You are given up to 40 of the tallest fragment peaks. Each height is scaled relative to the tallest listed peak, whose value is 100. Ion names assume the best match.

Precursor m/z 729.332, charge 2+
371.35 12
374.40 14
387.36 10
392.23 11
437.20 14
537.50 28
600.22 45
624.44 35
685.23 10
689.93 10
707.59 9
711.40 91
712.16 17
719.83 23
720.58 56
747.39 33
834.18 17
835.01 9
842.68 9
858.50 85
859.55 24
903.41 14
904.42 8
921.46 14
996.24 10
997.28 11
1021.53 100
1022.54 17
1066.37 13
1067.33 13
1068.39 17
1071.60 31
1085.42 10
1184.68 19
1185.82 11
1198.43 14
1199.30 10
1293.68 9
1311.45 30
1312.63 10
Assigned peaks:
374.40  y_3
437.20  b_4
537.50  y_4
600.22  b_5
624.44  y_5
711.40  y_6
720.58  precursor-H2O(2+)
747.39  b_6
858.50  y_7
859.55  y_7+i
903.41  b_8-H2O
904.42  b_8-H2O+i
921.46  b_8
1021.53  y_8
1022.54  y_8+i
1066.37  b_9-H2O
1184.68  y_9
1185.82  y_9+i
1198.43  b_10
1199.30  b_10+i
1293.68  b_11-H2O
1311.45  b_11
1312.63  b_11+i
Possible identities:
#1 DSAYYFSSYNIK (0.99)
PTMs: none | Explained intensity: 75% | Species: Butyrivibrio fibrisolvens | Neutral mass: 1456.649 Da

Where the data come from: The proteins had been digested by trypsin. Spectra were acquired by CID fragmentation. Expect fragment mass errors of up to 0.5 m/z.